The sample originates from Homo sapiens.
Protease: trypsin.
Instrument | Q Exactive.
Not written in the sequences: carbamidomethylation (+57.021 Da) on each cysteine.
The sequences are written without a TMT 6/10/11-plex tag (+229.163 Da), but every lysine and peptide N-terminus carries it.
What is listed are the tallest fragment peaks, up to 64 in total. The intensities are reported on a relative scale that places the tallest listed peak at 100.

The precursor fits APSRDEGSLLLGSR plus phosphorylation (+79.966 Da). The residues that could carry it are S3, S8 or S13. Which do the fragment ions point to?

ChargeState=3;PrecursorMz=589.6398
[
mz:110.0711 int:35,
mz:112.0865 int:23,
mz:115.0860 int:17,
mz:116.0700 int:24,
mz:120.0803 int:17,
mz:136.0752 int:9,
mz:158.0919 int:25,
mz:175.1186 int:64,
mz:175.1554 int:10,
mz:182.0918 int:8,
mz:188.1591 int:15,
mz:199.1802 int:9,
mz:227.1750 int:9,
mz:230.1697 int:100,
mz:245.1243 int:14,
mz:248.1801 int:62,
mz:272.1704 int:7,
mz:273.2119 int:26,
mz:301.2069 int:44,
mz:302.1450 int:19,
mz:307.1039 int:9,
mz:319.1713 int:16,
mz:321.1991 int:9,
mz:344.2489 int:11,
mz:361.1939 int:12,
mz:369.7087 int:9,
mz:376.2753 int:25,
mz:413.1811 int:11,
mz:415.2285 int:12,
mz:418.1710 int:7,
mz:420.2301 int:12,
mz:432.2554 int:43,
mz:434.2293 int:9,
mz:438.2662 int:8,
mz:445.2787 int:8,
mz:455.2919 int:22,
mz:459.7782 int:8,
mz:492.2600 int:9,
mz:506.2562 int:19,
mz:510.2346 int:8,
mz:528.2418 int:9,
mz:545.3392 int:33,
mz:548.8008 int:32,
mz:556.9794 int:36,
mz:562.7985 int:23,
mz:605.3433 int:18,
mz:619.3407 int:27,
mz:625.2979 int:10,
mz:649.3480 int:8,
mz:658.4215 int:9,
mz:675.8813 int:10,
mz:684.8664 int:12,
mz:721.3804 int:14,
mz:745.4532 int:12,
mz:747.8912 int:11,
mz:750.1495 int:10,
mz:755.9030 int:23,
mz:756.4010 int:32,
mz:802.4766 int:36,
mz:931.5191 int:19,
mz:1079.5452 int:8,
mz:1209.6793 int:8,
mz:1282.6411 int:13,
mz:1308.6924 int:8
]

Modified at S3: APS(ph)RDEGSLLLGSR. The observation of y7+ at 745.4532, y8+ at 802.4766 and y9+ at 931.5191 is consistent with S3 and inconsistent with S8. There is a fit between y4+ at 432.2554, y5+ at 545.3392 and y8+ at 802.4766 and S3, and none between y4+ at 432.2554, y5+ at 545.3392 and y8+ at 802.4766 and S13.

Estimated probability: 0.99
Ion assignments: 112.0865 imm R-NH3 | 158.0919 y1-NH3+ | 175.1186 y1+ | 199.1802 int LL-CO | 227.1750 int LL | 230.1697 intact tag | 245.1243 y2-NH3+ | 273.2119 a1+ | 301.2069 b1+ | 302.1450 y3-NH3+ | 319.1713 y3+ | 321.1991 y6-NH3++ | 369.7087 b5-H3PO4++ | 415.2285 y4-NH3+ | 432.2554 y4+ | 434.2293 b6-H3PO4++ | 506.2562 b8-H3PO4++ | 545.3392 y5+ | 556.9794 precursor-H3PO4+++ | 562.7985 b9-H3PO4++ | 619.3407 b10-H3PO4++ | 658.4215 y6+ | 675.8813 b11-H3PO4++ | 684.8664 y13-H3PO4++ | 745.4532 y7+ | 802.4766 y8+ | 931.5191 y9+